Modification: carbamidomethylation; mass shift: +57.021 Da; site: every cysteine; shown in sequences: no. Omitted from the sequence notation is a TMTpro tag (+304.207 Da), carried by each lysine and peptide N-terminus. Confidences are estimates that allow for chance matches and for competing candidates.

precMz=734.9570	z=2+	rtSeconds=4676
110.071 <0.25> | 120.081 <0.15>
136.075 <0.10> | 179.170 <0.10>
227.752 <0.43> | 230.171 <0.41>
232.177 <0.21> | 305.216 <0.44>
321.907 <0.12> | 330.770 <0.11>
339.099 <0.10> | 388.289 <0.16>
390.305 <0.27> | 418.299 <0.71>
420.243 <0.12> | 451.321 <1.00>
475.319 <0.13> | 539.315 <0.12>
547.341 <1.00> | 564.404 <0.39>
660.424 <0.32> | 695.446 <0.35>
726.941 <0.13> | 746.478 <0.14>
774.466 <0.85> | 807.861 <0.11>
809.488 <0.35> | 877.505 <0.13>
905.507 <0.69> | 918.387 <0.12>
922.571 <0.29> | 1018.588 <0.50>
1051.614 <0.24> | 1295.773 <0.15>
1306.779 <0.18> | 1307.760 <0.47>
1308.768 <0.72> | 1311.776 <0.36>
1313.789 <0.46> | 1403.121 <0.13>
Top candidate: LEINMLK
Confidence: 0.99
Chemical formula: C54[13C]14H119N11[15N]4O17S
Calculated mass: 1467.8980 Da
Mass error: +1.0 ppm
Matched intensity: 58%
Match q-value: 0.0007
Protein match: Mitogen-activated protein kinase kinase kinase kinase 4 (MAP4K4, O95819)
Species: Homo sapiens
Neutral mass: 1467.899 Da
Fragment assignments: 305.216: tag ion; 390.305: a1; 418.299: b1; 451.321: y1; 547.341: b2; 564.404: y2; 660.424: b3; 695.446: y3; 746.478: a4; 774.466: b4; 809.488: y4; 905.507: b5; 922.571: y5; 1018.588: b6; 1051.614: y6

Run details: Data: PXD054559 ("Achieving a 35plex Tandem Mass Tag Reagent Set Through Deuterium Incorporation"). This sample is of Homo sapiens origin. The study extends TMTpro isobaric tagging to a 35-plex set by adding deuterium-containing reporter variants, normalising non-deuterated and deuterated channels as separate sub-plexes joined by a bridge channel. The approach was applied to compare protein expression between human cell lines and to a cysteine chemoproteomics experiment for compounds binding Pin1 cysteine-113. The sample: material: cells. The proteins were cleaved with trypsin. Ion dissociation was performed by HCD.